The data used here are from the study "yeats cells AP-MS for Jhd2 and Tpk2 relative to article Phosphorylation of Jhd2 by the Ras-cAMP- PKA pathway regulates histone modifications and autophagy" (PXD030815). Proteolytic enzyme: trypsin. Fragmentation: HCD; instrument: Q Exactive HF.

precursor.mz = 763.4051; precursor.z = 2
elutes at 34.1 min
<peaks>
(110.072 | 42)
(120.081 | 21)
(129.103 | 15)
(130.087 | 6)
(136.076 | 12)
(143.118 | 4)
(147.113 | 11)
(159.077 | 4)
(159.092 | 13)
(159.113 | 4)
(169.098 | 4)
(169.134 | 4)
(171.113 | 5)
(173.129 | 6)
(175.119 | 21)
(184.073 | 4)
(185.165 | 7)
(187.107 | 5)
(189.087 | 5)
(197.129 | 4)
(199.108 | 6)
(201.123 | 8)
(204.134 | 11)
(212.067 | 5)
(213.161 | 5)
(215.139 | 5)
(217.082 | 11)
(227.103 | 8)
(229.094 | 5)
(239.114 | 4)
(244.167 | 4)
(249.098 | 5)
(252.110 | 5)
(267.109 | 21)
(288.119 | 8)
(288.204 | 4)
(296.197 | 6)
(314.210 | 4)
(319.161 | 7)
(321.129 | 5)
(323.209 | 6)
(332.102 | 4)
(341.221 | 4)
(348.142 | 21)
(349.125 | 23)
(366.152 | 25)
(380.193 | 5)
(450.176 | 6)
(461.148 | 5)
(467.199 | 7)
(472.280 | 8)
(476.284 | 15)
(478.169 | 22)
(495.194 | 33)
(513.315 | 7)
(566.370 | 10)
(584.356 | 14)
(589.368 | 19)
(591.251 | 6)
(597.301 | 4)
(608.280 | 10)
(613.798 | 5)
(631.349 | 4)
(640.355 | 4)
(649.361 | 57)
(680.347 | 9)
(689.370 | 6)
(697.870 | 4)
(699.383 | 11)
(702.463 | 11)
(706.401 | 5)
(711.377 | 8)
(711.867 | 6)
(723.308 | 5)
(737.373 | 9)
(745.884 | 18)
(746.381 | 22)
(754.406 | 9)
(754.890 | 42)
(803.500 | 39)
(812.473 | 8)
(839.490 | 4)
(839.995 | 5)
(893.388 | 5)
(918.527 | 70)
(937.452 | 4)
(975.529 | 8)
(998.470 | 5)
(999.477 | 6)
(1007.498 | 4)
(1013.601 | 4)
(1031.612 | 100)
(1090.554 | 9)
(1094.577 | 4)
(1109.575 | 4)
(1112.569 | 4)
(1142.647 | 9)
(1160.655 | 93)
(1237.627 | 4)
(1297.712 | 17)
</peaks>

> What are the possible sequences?
- NNHEIDTILSTLR - 99%

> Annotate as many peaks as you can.
| m/z | ion |
|---|---|
| 110.072 | immonium H |
| 173.129 | LS-CO internal |
| 175.119 | y1+ |
| 189.087 | ST internal |
| 197.129 | TI-H2O internal |
| 201.123 | LS internal |
| 212.067 | b2-NH3+ |
| 215.139 | TI internal |
| 217.082 | DT internal |
| 229.094 | b2+ |
| 239.114 | HE-CO internal |
| 249.098 | HE-H2O internal |
| 252.110 | NH internal |
| 267.109 | HE internal |
| 288.204 | y2+ |
| 296.197 | ILS-H2O internal |
| 314.210 | ILS internal |
| 348.142 | b3-H2O+ |
| 349.125 | b3-NH3+ |
| 366.152 | b3+ |
| 380.193 | HEI internal |
| 467.199 | a4+ |
| 476.284 | y4+ |
| 478.169 | b4-NH3+ |
| 495.194 | b4+ |
| 589.368 | y5+ |
| 591.251 | b5-NH3+ |
| 608.280 | b5+ |
| 640.355 | y11-H2O++ |
| 649.361 | y11++ |
| 697.870 | y12-NH3++ |
| 723.308 | b6+ |
| 754.406 | parent-H2O++ |
| 754.890 | parent-NH3++ |
| 803.500 | y7+ |
| 918.527 | y8+ |
| 1013.601 | y9-H2O+ |
| 1031.612 | y9+ |
| 1142.647 | y10-H2O+ |
| 1160.655 | y10+ |
| 1297.712 | y11+ |

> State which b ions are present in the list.
b2, b3, b4, b5 and b6.

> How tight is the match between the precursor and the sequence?
Since the calculated m/z is 763.4021, the error works out to +3.9 ppm.

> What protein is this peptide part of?
26S proteasome regulatory subunit RPN9 (RPN9, Q04062), residues 3 to 15.

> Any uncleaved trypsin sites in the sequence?
No, none.